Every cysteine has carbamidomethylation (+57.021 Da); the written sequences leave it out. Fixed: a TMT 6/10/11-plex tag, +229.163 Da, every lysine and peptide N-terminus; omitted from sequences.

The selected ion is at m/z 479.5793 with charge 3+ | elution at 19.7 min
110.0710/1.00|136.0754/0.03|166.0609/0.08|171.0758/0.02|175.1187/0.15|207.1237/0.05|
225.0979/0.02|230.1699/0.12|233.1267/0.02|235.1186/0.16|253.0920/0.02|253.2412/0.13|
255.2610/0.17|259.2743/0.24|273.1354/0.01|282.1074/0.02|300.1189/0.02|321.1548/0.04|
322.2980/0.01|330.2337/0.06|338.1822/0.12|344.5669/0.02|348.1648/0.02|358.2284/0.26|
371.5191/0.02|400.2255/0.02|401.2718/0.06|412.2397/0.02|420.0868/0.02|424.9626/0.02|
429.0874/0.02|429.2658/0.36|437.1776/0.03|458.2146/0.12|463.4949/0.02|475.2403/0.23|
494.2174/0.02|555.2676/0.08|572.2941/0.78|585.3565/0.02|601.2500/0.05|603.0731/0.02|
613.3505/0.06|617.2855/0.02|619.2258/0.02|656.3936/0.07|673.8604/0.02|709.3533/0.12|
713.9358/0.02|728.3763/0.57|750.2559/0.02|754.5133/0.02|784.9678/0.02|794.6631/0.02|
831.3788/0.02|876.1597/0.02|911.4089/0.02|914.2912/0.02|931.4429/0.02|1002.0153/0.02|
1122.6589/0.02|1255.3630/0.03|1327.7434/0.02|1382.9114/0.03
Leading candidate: QAPSDHPHYR
Conf.: near certain
Competing matches: -
Formula: C60[13C]4H94N19[15N]O18
Theoretical neutral mass: 1435.7160 Da
Error: +0.1 ppm
Bond coverage: 9 of 9
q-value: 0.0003
Protein match: Histone H1/5 (MGAL_10B007301, A0A8B6ETA9)
Location: 48-57
Precursor neutral mass: 1435.716 Da
Stretches of unproven order: none
Explained peaks:
110.0710/1.00 (imm. H)|136.0754/0.03 (imm. Y)|166.0609/0.08 (?)|171.0758/0.02 (?)|175.1187/0.15 (y1)|207.1237/0.05 (int HP-CO)|
225.0979/0.02 (int DH-CO)|230.1699/0.12 (cleaved tag)|233.1267/0.02 (?)|235.1186/0.16 (int HP)|253.0920/0.02 (int DH)|253.2412/0.13 (?)|
255.2610/0.17 (?)|259.2743/0.24 (?)|273.1354/0.01 (?)|282.1074/0.02 (int PSD-H2O)|300.1189/0.02 (int PSD)|321.1548/0.04 (y2-NH3)|
322.2980/0.01 (?)|330.2337/0.06 (a1)|338.1822/0.12 (y2)|344.5669/0.02 (?)|348.1648/0.02 (?)|358.2284/0.26 (b1)|
371.5191/0.02 (?)|400.2255/0.02 (?)|401.2718/0.06 (a2)|412.2397/0.02 (b2-NH3)|420.0868/0.02 (?)|424.9626/0.02 (?)|
429.0874/0.02 (?)|429.2658/0.36 (b2)|437.1776/0.03 (int PSDH)|458.2146/0.12 (y3-NH3)|463.4949/0.02 (?)|475.2403/0.23 (y3)|
494.2174/0.02 (?)|555.2676/0.08 (y4-NH3)|572.2941/0.78 (y4)|585.3565/0.02 (a4)|601.2500/0.05 (?)|603.0731/0.02 (?)|
613.3505/0.06 (b4)|617.2855/0.02 (?)|619.2258/0.02 (?)|656.3936/0.07 (?)|673.8604/0.02 (?)|709.3533/0.12 (y5)|
713.9358/0.02 (?)|728.3763/0.57 (b5)|750.2559/0.02 (?)|754.5133/0.02 (?)|784.9678/0.02 (?)|794.6631/0.02 (?)|
831.3788/0.02 (?)|876.1597/0.02 (?)|911.4089/0.02 (y7)|914.2912/0.02 (?)|931.4429/0.02 (?)|1002.0153/0.02 (?)|
1122.6589/0.02 (?)|1255.3630/0.03 (?)|1327.7434/0.02 (?)|1382.9114/0.03 (?)

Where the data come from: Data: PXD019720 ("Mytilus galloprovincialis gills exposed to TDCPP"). Organism: Mytilus galloprovincialis. The sample: run type: fraction series; material: gills; mixed conditions: control, solvent control (acetone) and TDCPP 10 µg/L at 7 and 28 days; extract: high pH reversed-phase peptide fraction; fraction: fraction 5. The protease used was trypsin. Spectrometer: LTQ Orbitrap Elite.